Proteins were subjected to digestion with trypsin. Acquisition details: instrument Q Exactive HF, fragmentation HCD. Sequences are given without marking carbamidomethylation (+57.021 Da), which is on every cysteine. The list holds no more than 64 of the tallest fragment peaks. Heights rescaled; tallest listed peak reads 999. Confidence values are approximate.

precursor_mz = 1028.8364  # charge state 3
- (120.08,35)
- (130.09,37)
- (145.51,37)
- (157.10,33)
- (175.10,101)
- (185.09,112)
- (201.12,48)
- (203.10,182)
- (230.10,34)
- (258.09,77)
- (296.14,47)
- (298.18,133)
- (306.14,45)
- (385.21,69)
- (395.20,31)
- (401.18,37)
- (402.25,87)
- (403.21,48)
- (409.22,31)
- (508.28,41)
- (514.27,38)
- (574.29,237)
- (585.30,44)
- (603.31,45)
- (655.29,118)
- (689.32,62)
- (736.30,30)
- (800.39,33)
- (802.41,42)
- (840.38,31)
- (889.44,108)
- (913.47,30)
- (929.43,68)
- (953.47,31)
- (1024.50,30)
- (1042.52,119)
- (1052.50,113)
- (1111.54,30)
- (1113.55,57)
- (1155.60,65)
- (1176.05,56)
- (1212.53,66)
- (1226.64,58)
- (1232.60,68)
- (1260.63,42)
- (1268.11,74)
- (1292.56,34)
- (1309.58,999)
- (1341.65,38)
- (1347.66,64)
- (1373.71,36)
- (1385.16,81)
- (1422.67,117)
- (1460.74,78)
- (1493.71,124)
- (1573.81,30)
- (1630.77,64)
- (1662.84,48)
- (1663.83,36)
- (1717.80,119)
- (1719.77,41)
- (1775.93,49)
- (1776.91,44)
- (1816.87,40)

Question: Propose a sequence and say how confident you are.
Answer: TTISFALEEYLVSHAIPCYSLDGDNIR (99%)

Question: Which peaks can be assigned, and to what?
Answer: 120.08: Imm-F | 185.09: b2-H2O | 201.12: int(IS) | 203.10: b2 | 230.10: int(PC-CO) | 258.09: int(PC) | 296.14: int(SHA) | 298.18: b3-H2O | 306.14: int(SFA) | 385.21: b4-H2O | 395.20: int(VSHA) | 402.25: y3 | 403.21: b4 | 409.22: int(SHAI) | 574.29: y5 | 603.31: b6-H2O | 655.29: y11(2+) | 689.32: y6 | 736.30: int(PCYSLD) | 802.41: y7 | 889.44: y8 | 1052.50: y9 | 1111.54: y19(2+) | 1176.05: y20(2+) | 1212.53: y10 | 1232.60: y21(2+) | 1268.11: y22(2+) | 1292.56: y11-NH3 | 1309.58: y11 | 1341.65: y23(2+) | 1385.16: y24(2+) | 1422.67: y12 | 1493.71: y13 | 1630.77: y14 | 1662.84: b15 | 1717.80: y15 | 1775.93: b16 | 1816.87: y16